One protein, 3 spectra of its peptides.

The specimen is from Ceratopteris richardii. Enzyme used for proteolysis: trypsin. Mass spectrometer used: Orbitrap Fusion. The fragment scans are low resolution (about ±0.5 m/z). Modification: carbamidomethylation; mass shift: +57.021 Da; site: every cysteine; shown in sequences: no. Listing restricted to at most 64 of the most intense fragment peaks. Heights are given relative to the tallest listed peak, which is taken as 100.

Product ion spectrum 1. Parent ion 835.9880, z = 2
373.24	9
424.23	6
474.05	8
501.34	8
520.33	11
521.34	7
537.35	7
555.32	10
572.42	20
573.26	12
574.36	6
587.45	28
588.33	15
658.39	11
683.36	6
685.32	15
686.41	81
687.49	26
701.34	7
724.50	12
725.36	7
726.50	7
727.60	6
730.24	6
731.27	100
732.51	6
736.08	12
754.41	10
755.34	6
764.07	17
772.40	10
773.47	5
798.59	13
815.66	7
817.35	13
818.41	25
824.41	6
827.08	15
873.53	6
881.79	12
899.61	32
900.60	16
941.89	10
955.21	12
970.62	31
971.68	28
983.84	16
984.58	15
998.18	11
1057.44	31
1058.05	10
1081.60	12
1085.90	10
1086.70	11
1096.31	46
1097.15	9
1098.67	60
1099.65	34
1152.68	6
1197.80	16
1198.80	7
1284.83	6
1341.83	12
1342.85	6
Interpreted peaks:
501.34  y5
572.42  y6 +A
798.59  y8 +LL
899.61  y9 +T
970.62  y10 +A
1098.67  y11 +Q
1197.80  y12 +V
1284.83  y13 +S
1341.83  y14 +G
736.08  y15²⁺ +E
573.26  b6
701.34  b7 +Q
772.40  b8 +A
873.53  b9 +T
555.32  b6-H2O
683.36  b7-H2O
754.41  b8-H2O
1081.60  b11-H2O
1152.68  b12-H2O
827.08  precursor-H2O²⁺
574.36  b6+i
773.47  b8+i
900.60  y9+i
1198.80  y12+i
1342.85  y14+i
Best match: LSEGSVQATLLALAGLK (99%)

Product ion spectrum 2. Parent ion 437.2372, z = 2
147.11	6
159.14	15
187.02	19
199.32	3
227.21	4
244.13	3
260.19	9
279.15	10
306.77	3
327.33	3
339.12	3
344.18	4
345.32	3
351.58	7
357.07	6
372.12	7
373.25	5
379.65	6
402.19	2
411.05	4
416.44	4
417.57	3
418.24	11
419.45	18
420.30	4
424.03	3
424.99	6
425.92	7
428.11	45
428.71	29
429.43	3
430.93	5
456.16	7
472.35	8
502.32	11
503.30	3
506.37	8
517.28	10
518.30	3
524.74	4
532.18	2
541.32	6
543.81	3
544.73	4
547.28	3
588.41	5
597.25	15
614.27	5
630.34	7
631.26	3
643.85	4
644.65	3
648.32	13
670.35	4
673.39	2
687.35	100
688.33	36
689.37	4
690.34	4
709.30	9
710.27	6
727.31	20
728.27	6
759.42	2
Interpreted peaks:
147.11  y1 +K
260.19  y2 +L
373.25  y3 +L
502.32  y4 +E
630.34  y5 +Q
687.35  y6 +G
187.02  b2 +DA
244.13  b3 +G
372.12  b4 +Q
614.27  b6 +EL
727.31  b7 +L
670.35  y6-NH3
597.25  b6-NH3
709.30  b7-H2O
159.14  a2
428.11  precursor-H2O²⁺
503.30  y4+i
631.26  y5+i
688.33  y6+i
728.27  b7+i
Best match: DAGQELLK (99%)

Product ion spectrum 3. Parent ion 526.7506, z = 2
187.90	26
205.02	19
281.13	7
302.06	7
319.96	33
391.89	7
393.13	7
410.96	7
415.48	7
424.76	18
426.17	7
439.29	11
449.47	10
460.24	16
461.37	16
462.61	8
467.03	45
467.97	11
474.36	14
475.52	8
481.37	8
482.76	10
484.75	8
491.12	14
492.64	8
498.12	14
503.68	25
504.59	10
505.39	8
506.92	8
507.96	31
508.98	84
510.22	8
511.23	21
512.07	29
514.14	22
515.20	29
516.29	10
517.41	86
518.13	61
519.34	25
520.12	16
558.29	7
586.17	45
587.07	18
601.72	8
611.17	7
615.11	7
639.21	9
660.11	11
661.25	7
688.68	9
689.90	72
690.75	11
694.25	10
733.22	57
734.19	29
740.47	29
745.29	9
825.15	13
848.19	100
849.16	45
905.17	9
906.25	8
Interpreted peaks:
205.02  y1 +W
319.96  y2 +D
467.03  y3 +F
825.15  y7
586.17  b6
733.22  b7 +F
848.19  b8 +D
424.76  b8²⁺
302.06  y2-H2O
517.41  precursor-H2O²⁺
467.97  y3+i
587.07  b6+i
734.19  b7+i
849.16  b8+i
Best match: RAGPGFFDW (98%)

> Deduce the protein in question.
Porphobilinogen deaminase, chloroplastic (KP509_01G124300, A0A8T2VH54).

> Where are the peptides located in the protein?
LSEGSVQATLLALAGLK (239-255), DAGQELLK (372-379), RAGPGFFDW (380-388).

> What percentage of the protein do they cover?
34 of 388 residues (9%).